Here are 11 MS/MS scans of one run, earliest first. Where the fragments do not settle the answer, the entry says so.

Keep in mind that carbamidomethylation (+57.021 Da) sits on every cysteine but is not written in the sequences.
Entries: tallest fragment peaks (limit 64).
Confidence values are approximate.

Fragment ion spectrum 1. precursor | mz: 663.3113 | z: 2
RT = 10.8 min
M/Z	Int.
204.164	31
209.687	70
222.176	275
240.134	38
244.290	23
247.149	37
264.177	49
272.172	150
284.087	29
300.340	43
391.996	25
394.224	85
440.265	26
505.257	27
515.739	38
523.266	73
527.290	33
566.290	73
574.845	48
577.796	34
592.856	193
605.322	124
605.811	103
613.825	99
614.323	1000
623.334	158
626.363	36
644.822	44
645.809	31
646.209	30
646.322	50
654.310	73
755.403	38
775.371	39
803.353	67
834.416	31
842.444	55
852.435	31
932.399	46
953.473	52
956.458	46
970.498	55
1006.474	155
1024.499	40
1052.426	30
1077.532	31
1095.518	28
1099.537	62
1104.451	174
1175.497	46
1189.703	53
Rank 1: TR(+6)S(ph)CLVEGDAK(+4)
Confidence in the match: high
Chemical formula: C43[13C]6H83[2H]4N16O22PS | Intensity explained: 51% | Neutral mass: 1324.608 Da
Ions assigned: 614.323: prec-H3PO4++; 222.176: y(2)+; 1104.451: b(9)+; 1006.474: b(9)-H3PO4+; 394.224: y(4)+; 523.266: y(5)+; 654.310: prec-H2O++; 803.353: b(6)+; 264.177: b(2)+; 932.399: b(7)+; 1175.497: b(10)+; 247.149: b(2)-NH3+; 204.164: y(2)-H2O+; 505.257: y(5)-H2O+

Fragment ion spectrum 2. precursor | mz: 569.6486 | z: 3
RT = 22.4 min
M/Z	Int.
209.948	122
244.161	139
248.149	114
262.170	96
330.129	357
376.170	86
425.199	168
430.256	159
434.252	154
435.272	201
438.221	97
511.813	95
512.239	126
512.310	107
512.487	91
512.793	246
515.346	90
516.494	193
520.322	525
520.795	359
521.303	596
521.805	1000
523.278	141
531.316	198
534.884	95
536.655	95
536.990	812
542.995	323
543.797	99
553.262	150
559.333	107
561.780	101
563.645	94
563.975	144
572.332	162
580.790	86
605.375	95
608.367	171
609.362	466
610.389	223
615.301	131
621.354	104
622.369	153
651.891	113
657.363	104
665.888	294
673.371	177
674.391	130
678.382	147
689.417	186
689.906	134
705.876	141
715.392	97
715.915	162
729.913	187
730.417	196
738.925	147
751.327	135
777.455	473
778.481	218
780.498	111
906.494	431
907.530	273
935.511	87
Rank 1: R(+6)S(ph)PVSTR(+6)PLPSASQK(+4)
Confidence in the match: low
Other candidates: R(+6)SPVS(ph)TR(+6)PLPSASQK(+4) [very low]
Neutral mass: 1705.924 Da
Ions assigned, taking the likeliest candidate: 536.990: prec-H3PO4+++; 330.129: b(2)+; 665.888: b(13)-H3PO4++; 778.481: b(7)-H3PO4+; 730.417: b(14)-H3PO4++ M+1; 729.913: b(14)-H3PO4++; 689.417: y(13)++; 622.369: b(12)-H3PO4++; 563.975: prec-NH3+++; 705.876: b(13)-H2O++; 621.354: y(6)+; 543.797: b(9)++; 262.170: y(2)-NH3+; 563.645: prec-H2O+++

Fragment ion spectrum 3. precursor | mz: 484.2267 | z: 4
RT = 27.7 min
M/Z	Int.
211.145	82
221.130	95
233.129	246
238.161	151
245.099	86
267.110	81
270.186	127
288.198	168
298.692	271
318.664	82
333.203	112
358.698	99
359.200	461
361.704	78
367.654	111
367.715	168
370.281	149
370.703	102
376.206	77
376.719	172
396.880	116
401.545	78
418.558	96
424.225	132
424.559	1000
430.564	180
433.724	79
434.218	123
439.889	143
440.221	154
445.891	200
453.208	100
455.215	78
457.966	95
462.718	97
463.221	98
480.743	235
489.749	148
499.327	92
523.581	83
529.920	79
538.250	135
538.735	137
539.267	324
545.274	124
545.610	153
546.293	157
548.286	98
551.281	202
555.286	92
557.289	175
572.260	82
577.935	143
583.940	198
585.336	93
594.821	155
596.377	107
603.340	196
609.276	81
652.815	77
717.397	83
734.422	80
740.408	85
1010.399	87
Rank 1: S(ph)PYGSR(+6)SPFEHSVEHK(+4)
Confidence in the match: low
Other candidates: SPYGS(ph)R(+6)SPFEHSVEHK(+4) [very low]; SPYGSR(+6)S(ph)PFEHSVEHK(+4) [very low]
Neutral mass: 1932.878 Da
Ions assigned, taking the likeliest candidate: 603.340: y(5)+; 557.289: y(9)++; 288.198: y(2)+; 270.186: y(2)-H2O+; 367.654: b(6)++; 370.703: y(6)++; 548.286: y(9)-H2O++; 585.336: y(5)-H2O+; 740.408: y(6)+; 318.664: b(6)-H3PO4++; 361.704: y(6)-H2O++

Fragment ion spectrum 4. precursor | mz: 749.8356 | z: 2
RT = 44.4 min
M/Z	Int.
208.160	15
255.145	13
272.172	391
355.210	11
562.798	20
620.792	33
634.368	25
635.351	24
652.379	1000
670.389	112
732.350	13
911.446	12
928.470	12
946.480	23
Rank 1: EEPVS(ph)SGPEEAVGK(+4)
Confidence in the match: very low
Other candidates: EEPVSS(ph)GPEEAVGK(+4) [very low]
Neutral mass: 1497.657 Da
Ions assigned, taking the likeliest candidate: 620.792: y(12)++; 946.480: y(10)-H3PO4+; 208.160: y(2)+

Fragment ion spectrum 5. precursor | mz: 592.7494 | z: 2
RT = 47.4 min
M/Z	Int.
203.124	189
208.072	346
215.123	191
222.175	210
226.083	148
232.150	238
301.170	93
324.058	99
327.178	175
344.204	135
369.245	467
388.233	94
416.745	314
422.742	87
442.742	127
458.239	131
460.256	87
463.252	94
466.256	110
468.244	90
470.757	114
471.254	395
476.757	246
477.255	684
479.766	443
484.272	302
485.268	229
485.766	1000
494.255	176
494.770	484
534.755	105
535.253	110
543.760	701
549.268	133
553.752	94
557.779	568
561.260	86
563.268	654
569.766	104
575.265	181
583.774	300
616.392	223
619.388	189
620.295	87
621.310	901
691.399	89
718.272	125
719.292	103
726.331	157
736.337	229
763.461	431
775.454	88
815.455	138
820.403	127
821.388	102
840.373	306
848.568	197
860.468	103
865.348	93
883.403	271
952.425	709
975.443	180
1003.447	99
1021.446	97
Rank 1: S(ph)SS(ph)FK(+4)DFAK(+4)
Confidence in the match: medium
Other candidates: SS(ph)S(ph)FK(+4)DFAK(+4) [very low]; S(ph)S(ph)SFK(+4)DFAK(+4) [very low]
Neutral mass: 1183.484 Da
Ions assigned, taking the likeliest candidate: 543.760: prec-H3PO4++; 369.245: y(3)+; 763.461: y(6)+; 416.745: y(7)-H3PO4++; 484.272: y(4)+; 616.392: y(5)+; 222.175: y(2)+; 718.272: b(6)-H3PO4+; 466.256: y(4)-H2O+; 324.058: b(3)-H3PO4+; 865.348: b(7)-H3PO4+

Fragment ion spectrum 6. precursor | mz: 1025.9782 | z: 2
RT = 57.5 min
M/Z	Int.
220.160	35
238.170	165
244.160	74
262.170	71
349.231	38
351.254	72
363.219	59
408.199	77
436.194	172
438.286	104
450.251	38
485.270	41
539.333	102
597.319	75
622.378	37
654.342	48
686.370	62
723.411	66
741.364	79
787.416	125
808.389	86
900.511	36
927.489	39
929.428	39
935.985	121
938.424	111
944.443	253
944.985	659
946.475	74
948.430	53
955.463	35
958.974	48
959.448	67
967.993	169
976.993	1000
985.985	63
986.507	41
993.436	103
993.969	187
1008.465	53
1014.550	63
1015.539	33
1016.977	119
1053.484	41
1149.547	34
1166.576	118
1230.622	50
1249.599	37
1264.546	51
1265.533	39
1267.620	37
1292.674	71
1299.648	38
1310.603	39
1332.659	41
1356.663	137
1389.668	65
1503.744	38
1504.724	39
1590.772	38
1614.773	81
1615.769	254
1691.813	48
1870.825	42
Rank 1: K(+4)ETSFGS(ph)SENITM(ox)TSLSK(+4)
Confidence in the match: medium
Other candidates: K(+4)ETSFGSS(ph)ENITM(ox)TSLSK(+4) [very low]
Neutral mass: 2049.942 Da
Ions assigned, taking the likeliest candidate: 976.993: prec-H3PO4++; 238.170: y(2)+; 1356.663: y(13)-H3PO4+; 787.416: y(7)+; 1016.977: prec-H2O++; 1166.576: b(11)-H3PO4+; 438.286: y(4)+; 539.333: y(5)+; 597.319: b(5)+; 244.160: b(2)-H2O+; 351.254: y(3)+; 262.170: b(2)+; 1014.550: y(9)+; 686.370: y(6)+; 363.219: b(3)+; 1264.546: b(11)+; 1230.622: y(11)+; 1691.813: y(16)-H3PO4+; 654.342: b(6)+; 1053.484: b(10)-H3PO4+; 1503.744: y(14)-H3PO4+; 450.251: b(4)+; 1299.648: y(12)-H3PO4+; 1590.772: y(15)-H3PO4+; 1267.620: b(12)-H3PO4+; 900.511: y(8)+; 220.160: y(2)-H2O+

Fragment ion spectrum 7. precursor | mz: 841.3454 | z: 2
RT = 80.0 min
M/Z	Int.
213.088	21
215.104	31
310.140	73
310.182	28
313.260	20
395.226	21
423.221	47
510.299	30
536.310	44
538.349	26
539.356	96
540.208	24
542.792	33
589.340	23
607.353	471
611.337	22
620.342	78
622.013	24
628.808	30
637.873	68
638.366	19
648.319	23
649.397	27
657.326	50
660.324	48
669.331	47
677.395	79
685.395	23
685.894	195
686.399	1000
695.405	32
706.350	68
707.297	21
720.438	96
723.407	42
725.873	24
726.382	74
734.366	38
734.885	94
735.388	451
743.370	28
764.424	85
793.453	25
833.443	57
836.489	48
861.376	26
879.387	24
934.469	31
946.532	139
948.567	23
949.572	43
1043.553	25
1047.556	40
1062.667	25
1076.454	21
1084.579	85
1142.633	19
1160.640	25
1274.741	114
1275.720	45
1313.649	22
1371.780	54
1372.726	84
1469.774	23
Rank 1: ATGDGS(ph)S(ph)PELPSLER(+6)
Confidence in the match: low
Other candidates: AT(ph)GDGSS(ph)PELPSLER(+6) [very low]; AT(ph)GDGS(ph)SPELPSLER(+6) [very low]
Neutral mass: 1680.676 Da
Ions assigned, taking the likeliest candidate: 607.353: y(5)+; 946.532: y(8)+; 720.438: y(6)+; 510.299: y(4)+; 310.182: y(2)+; 589.340: y(5)-H2O+

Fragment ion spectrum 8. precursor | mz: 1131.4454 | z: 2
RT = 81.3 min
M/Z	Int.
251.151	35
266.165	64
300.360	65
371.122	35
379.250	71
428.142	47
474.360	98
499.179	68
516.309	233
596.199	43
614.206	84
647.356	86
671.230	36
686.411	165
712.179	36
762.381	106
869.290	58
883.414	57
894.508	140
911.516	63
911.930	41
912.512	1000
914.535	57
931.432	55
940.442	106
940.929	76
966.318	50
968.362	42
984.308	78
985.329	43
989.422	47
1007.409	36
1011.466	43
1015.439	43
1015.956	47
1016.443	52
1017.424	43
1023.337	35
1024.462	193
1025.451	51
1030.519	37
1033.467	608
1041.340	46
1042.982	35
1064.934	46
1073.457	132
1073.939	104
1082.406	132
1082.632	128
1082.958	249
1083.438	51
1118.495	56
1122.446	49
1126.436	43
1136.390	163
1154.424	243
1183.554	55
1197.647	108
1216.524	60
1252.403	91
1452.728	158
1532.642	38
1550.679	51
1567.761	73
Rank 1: GEGGS(ph)EDGS(ph)EDGLPEGIHLDK(+4)
Confidence in the match: high
Chemical formula: C85H130[2H]4N24O44P2 | Intensity explained: 41% | Neutral mass: 2260.876 Da
Ions assigned: 912.512: y(8)+; 516.309: y(4)+; 686.411: y(6)+; 1452.728: y(14)-H3PO4+; 894.508: y(8)-H2O+; 1082.632: y(10)+; 1197.647: y(11)+; 1252.403: b(13)-H3PO4+; 647.356: int. PEGIHL; 614.206: b(7)-H3PO4+; 1567.761: y(15)-H3PO4+; 379.250: y(3)+; 499.179: b(6)-H3PO4+; 266.165: y(2)+; 1122.446: prec-H2O++; 989.422: y(19)-H3PO4++; 671.230: b(8)-H3PO4+; 712.179: b(7)+; 251.151: int. IH

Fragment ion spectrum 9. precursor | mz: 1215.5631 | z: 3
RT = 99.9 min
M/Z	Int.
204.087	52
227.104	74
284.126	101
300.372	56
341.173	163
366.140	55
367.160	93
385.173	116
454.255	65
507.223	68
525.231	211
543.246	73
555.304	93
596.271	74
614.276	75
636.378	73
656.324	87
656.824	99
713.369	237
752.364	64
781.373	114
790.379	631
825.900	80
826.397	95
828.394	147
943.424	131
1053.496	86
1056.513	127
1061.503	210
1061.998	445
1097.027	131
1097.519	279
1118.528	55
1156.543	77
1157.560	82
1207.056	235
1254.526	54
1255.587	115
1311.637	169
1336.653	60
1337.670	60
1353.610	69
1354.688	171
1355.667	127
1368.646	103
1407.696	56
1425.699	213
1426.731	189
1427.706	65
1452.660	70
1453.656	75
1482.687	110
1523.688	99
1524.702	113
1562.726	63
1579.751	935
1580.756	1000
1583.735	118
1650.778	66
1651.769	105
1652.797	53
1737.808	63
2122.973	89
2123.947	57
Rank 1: LAS(ph)PSGSTSSGLEVVAPEGTSAPGGGPGTLDDSATICR(+6)
Confidence in the match: low
Other candidates: LASPSGS(ph)TSSGLEVVAPEGTSAPGGGPGTLDDSATICR(+6) [very low]; LASPS(ph)GSTSSGLEVVAPEGTSAPGGGPGTLDDSATICR(+6) [very low]; LASPSGSTS(ph)SGLEVVAPEGTSAPGGGPGTLDDSATICR(+6) [very low]
Neutral mass: 3643.667 Da
Ions assigned, taking the likeliest candidate: 1580.756: y(16)+ M+1; 1579.751: y(16)+; 790.379: y(16)++; 1061.998: y(22)++ M+1; 713.369: y(6)+; 1425.699: y(14)+; 1061.503: y(22)++; 1354.688: b(15)-H3PO4+; 1311.637: y(12)+; 341.173: y(2)+; 828.394: y(7)+; 943.424: y(8)+; 1097.027: y(23)++; 1056.513: y(9)+; 385.173: int. PEGT; 781.373: y(16)-H2O++; 1524.702: b(16)+ M+1; 1482.687: y(15)+; 1651.769: y(17)+ M+1; 1368.646: y(13)+; 284.126: int. PEG; 656.824: y(12)++ M+1; 1523.688: b(16)+; 826.397: y(17)++ M+1; 555.304: y(4)+; 656.324: y(12)++; 1157.560: y(10)+; 825.900: y(17)++; 1156.543: b(13)-H3PO4+; 1453.656: b(15)+ M+1; 227.104: int. PE; 543.246: int. PEGTSA; 1452.660: b(15)+; 1353.610: b(14)+; 1650.778: y(17)+; 454.255: y(3)+; 1737.808: y(18)+; 1562.726: y(16)-NH3+; 1336.653: y(28)-H2O++; 1254.526: b(13)+

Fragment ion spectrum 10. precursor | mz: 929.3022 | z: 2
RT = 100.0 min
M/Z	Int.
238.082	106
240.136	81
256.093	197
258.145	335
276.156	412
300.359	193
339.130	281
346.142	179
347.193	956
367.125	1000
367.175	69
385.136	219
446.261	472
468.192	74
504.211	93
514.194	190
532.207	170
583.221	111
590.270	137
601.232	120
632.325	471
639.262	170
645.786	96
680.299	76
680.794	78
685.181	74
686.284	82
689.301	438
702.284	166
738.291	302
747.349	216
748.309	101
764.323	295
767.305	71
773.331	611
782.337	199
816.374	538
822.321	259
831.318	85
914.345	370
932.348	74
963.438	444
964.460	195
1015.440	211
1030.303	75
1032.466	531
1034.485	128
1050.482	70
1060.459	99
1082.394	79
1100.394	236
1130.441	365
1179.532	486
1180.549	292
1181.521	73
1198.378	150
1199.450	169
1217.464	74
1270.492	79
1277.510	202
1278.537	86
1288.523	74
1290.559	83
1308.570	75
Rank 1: EGS(ph)EFS(ph)FS(ph)DGEVAEK
Confidence in the match: fairly high
Chemical formula: C69H103N16O38P3 | Intensity explained: 38% | Neutral mass: 1856.590 Da
Ions assigned: 347.193: y(3)+; 816.374: y(8)-H3PO4+; 446.261: y(4)+; 632.325: y(6)+; 963.438: y(9)-H3PO4+; 276.156: y(2)+; 914.345: y(8)+; 1130.441: y(10)-H3PO4+; 258.145: y(2)-H2O+; 385.136: b(4)-H3PO4+; 747.349: y(7)+; 1277.510: y(11)-H3PO4+; 256.093: b(3)-H3PO4+; 639.262: y(11)-H3PO4++; 532.207: b(5)-H3PO4+

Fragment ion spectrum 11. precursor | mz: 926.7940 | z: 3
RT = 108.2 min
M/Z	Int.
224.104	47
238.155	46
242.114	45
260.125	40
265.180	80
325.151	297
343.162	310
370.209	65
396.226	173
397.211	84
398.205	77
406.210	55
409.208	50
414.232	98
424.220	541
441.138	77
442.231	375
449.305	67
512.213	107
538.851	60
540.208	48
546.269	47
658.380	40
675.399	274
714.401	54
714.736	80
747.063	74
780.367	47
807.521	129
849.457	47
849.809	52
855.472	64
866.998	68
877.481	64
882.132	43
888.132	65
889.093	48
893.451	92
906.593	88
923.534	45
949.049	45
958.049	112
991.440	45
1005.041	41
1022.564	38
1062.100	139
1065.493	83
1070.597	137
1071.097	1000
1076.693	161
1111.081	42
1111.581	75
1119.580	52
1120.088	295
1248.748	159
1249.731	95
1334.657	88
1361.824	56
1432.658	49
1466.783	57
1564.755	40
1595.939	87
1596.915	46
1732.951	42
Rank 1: TGTT(ph)VPES(ph)IHSFIGDGLVK(+4)PEALNK(+4)
Confidence in the match: low
Other candidates: T(ph)GTTVPES(ph)IHSFIGDGLVK(+4)PEALNK(+4) [very low]; TGT(ph)TVPES(ph)IHSFIGDGLVK(+4)PEALNK(+4) [very low]
Neutral mass: 2777.360 Da
Ions assigned, taking the likeliest candidate: 1071.097: y(20)-H3PO4++; 442.231: b(5)-H3PO4+; 343.162: b(4)-H3PO4+; 1120.088: y(20)++; 675.399: y(6)+; 1076.693: y(10)+; 1248.748: y(12)+; 807.521: y(7)+; 958.049: y(18)-H3PO4++; 512.213: a(5)+; 906.593: y(8)+; 1595.939: y(15)+; 265.180: y(2)+; 441.138: b(4)+; 1111.581: y(20)-NH3++; 866.998: y(16)++; 449.305: y(4)+; 538.851: y(10)++; 1361.824: y(13)+; 1432.658: b(13)-H3PO4+; 540.208: b(5)+; 242.114: b(3)-H2O+; 923.534: y(17)++; 1111.081: y(20)-H2O++; 658.380: y(6)-NH3+; 260.125: b(3)+; 1022.564: y(19)-H3PO4++

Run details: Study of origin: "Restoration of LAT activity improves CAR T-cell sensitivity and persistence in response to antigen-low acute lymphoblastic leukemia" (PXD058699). Sample: Homo sapiens. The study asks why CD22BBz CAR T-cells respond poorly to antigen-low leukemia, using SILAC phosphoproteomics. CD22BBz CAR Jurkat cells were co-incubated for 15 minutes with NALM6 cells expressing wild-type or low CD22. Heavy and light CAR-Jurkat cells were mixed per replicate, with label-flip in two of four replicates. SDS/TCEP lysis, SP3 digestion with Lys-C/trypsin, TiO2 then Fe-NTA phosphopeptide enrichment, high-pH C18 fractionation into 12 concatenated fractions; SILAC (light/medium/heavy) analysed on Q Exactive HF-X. The sample: strain: Jurkat (CD22BBz CAR clone) co-incubated with NALM6; material: cells; time: 15 min co-incubation; extract: phosphopeptides (TiO2 and Fe-NTA enrichment); fraction: high pH fraction 6. The protein sample was treated with trypsin for digestion. Instrument: Q Exactive HF-X (fragmentation by HCD).